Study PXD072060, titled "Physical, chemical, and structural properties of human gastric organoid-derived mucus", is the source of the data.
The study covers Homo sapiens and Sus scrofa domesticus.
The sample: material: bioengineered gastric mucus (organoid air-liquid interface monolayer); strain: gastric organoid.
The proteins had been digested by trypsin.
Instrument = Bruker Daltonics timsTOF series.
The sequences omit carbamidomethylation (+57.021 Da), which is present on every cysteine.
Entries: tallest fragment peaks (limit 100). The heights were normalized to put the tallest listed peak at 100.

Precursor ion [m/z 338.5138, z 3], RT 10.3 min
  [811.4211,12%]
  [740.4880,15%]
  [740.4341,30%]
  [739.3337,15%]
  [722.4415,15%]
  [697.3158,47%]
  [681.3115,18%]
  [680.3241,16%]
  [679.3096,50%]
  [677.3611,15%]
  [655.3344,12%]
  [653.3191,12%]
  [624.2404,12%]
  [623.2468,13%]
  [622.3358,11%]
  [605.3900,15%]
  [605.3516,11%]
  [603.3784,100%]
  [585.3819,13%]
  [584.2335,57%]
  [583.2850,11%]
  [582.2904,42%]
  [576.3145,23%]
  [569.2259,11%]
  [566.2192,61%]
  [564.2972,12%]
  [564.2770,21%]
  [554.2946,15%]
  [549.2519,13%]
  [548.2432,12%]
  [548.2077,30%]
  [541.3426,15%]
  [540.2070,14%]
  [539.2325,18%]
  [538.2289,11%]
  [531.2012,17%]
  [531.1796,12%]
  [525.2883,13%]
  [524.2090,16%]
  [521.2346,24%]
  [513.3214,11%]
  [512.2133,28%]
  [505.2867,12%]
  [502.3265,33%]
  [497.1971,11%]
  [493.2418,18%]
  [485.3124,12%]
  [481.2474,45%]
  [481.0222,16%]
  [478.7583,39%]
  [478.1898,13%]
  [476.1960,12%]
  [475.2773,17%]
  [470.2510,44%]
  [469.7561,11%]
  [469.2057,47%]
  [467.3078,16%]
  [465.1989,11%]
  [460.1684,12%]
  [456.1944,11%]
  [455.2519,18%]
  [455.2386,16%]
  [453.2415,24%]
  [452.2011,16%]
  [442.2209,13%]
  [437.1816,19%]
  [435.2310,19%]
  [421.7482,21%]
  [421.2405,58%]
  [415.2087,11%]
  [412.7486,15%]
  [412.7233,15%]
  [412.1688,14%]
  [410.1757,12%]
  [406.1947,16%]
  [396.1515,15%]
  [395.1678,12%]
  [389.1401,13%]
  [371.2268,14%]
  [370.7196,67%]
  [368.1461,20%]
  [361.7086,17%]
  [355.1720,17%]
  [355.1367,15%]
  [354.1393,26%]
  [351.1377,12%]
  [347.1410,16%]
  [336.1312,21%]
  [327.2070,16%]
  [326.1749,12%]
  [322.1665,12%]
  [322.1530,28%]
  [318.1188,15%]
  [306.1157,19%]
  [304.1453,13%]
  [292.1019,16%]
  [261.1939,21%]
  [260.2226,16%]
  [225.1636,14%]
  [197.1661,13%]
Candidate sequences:
1. GN(+0.98)THTEILK (95%)
Modifications: deamidation on N2
Monoisotopic mass: 1012.5189 Da
Explained intensity: 21%
Bonds covered: 5 of 8
Protein match: Alpha-1-antiproteinase (SERPINA1, P34955)
Species: Bos taurus
Matched peaks: {"y4+": 502.3265, "y5+": 603.3784, "y6+": 740.4341, "y6++": 370.7196, "y7++": 421.2405, "y8++": 478.7583, "b5+": 512.2133, "y8-H2O++": 469.7561, "b6-H2O+": 623.2468, "internal-THTE": 469.2057}